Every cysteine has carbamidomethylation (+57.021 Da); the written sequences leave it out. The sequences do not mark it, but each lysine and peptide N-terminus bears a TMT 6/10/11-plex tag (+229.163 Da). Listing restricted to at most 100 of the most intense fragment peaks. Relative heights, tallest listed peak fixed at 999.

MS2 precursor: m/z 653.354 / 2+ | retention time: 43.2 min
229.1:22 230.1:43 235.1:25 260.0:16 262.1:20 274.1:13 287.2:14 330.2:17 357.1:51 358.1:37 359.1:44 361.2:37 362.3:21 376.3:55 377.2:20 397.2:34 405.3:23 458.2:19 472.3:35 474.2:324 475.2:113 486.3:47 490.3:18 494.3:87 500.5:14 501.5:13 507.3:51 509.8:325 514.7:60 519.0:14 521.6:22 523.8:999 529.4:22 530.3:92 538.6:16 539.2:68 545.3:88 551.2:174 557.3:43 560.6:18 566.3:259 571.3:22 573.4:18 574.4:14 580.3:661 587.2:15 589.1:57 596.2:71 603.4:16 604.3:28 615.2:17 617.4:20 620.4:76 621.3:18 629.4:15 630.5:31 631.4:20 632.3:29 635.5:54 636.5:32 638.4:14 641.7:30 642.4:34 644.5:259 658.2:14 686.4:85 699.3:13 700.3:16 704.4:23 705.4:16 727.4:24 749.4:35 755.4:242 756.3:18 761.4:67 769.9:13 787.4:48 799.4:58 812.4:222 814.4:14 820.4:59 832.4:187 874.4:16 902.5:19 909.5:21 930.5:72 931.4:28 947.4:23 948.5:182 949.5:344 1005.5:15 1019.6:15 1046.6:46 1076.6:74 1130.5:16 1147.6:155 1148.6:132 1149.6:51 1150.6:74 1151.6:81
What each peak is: y3+ +HLQ (397.2), y4+ +P (494.3), y5+ +G (551.2), y7+ +PI (761.4), y8+ +A (832.4), y9+ +D (947.4), b1+ +E (359.1), b2+ +D (474.2), b3+ +A (545.3), b4+ +P (642.4), b5+ +I (755.4), b6+ +G (812.4), b7+ +P (909.5), b8+ +H (1046.6), b8++ (523.8), b9++ +L (580.3), y9-NH3+ (930.5), a5+ (727.4), precursor-H2O++ (644.5), b2+ isotope (475.2), b5+ isotope (756.3), y9-NH3+ isotope (931.4)
Top hit: EDAPIGPHLQ
Confidence: secure, 99%
Formula: C55[13C]4H93N14[15N]O18; Calculated monoisotopic mass: 1304.6928 Da; Backbone bonds with an ion: 9 of 9; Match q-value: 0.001; Species: Homo sapiens; Precursor neutral mass: 1304.693 Da; Order not fixed by the main ion series: none

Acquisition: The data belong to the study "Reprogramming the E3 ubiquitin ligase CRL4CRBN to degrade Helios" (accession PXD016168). The analysed material came from Homo sapiens. The sample: run type: fraction series; strain: Jurkat; material: cells; health: T-cell acute lymphoblastic leukemia cell line; time: 4 hours; tmt channels: vehicle (DMSO) x3, ALV1 1 µM, ALV2 1 µM; fraction: 6. Proteolysis was carried out with trypsin. Recorded with CID fragmentation (instrument: Orbitrap Fusion Lumos). Fragment m/z values are accurate only to about 0.5.